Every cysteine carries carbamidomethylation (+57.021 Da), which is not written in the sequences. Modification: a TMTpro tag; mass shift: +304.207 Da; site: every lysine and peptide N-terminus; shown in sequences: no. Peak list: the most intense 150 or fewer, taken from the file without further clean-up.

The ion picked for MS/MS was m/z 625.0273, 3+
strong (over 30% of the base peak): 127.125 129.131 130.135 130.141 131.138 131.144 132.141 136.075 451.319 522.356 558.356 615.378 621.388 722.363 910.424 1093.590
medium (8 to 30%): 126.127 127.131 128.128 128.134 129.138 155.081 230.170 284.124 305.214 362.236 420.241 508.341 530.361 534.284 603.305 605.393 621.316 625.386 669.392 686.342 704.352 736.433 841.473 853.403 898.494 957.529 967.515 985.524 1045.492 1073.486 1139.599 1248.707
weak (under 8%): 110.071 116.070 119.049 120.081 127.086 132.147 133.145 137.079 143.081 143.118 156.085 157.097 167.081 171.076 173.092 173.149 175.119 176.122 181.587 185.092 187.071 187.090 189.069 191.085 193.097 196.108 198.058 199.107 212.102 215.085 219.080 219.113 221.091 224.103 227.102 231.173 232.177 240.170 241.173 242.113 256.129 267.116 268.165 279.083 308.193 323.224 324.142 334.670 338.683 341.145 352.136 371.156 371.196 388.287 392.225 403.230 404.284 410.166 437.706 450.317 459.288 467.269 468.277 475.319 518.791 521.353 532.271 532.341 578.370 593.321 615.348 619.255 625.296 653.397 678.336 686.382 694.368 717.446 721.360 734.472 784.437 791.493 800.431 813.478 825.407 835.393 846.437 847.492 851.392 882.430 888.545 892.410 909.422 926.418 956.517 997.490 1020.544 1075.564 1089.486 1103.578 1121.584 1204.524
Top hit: GPVGPEGSPGIP(+15.99)GK (more likely than not)
Measured neutral mass: 1872.060 Da
Matched peaks: 451.319 y1+ +K, 508.341 y2+ +G, 621.388 y3+ +P(+15.99), 734.472 y4+ +I, 791.493 y5+ +G, 888.545 y6+ +P, 362.236 b1+ +G, 459.288 b2+ +P, 558.356 b3+ +V, 615.378 b4+ +G, 841.473 b6+ +PE, 898.494 b7+ +G, 985.524 b8+ +S, 1139.599 b10+ +PG, 717.446 y4-NH3+, 967.515 b8-H2O+, 1121.584 b10-H2O+, 530.361 a3+, 813.478 a6+, 957.529 a8+, 224.103 internal GSP-H2O, 242.113 internal GSP, 268.165 internal PGI, 284.124 internal GPE, 341.145 internal GPEG, 371.156 internal PEGS, 305.214 whole tag, 126.127 reporter, 127.125 reporter, 127.131 reporter, 128.128 reporter, 128.134 reporter, 129.131 reporter, 129.138 reporter, 130.135 reporter, 130.141 reporter, 131.138 reporter, 131.144 reporter, 132.141 reporter, 132.147 reporter, 133.145 reporter

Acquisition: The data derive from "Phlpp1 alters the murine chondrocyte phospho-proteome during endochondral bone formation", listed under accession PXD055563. Biological source: Mus musculus. Recorded for this sample: material: chondrocytes; extract: total protein (unenriched); fraction: 04. Protease for the digest: trypsin. MS/MS acquired on Orbitrap Fusion Lumos.